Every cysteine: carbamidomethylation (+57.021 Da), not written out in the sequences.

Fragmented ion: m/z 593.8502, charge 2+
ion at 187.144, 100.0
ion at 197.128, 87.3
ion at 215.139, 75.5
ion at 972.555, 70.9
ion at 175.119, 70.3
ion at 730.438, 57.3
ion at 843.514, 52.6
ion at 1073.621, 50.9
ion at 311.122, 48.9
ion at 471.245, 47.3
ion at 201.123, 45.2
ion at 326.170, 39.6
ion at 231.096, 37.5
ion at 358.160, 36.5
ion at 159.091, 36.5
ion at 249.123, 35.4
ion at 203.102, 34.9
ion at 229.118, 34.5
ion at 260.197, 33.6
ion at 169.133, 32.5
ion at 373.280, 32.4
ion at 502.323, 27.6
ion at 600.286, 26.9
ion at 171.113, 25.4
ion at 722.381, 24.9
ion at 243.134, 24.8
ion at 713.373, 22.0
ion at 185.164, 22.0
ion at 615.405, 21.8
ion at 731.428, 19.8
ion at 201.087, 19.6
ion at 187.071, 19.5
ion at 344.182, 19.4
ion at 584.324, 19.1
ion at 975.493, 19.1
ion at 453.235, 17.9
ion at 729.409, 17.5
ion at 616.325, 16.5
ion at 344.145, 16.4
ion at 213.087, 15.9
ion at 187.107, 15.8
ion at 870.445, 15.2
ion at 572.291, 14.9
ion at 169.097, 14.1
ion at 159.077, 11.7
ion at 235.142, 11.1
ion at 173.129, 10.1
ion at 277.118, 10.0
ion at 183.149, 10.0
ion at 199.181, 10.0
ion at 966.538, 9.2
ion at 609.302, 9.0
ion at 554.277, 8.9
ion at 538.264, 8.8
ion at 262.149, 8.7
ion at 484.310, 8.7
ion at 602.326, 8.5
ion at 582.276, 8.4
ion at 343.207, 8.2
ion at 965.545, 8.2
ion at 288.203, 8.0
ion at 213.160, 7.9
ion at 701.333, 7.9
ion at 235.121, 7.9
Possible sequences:
#1 ITEIDIEILK | very high, 99%
Mods: none | Formula: C54H95N11O18 | Error: +0.2 ppm | Explained intensity: 58% | Backbone bonds with an ion: 8 of 9 | Source protein: Membrane fusion protein (MFP) family protein (SPO3729, Q5LM35) | Protein positions: 236-245 | Precursor neutral mass: 1185.686 Da
Labelled peaks:
| m/z | ion |
|---|---|
| 260.20 | y(2) |
| 373.28 | y(3) |
| 502.32 | y(4) |
| 615.41 | y(5) |
| 730.44 | y(6) |
| 843.51 | y(7) |
| 972.56 | y(8) |
| 1073.62 | y(9) |
| 215.14 | b(2) |
| 344.18 | b(3) |
| 572.29 | b(5) |
| 484.31 | y(4)-H2O |
| 197.13 | b(2)-H2O |
| 326.17 | b(3)-H2O |
| 554.28 | b(5)-H2O |
| 187.14 | a(2) |
| 201.12 | ID-CO internal |
| 203.10 | TE-CO internal |
| 213.09 | TE-H2O internal |
| 229.12 | ID internal |
| 231.10 | TE internal |
| 243.13 | EI internal |
| 358.16 | EID internal |
| 471.25 | EIDI internal |

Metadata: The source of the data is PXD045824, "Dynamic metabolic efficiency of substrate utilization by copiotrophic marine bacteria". Species in the dataset: Alteromonas macleodii and Ruegeria pomeroyi DSS-3. Sample details: strain: DSS-3; material: cells; medium: acetate. Enzyme used for proteolysis: trypsin. The measurements were made on Orbitrap Fusion.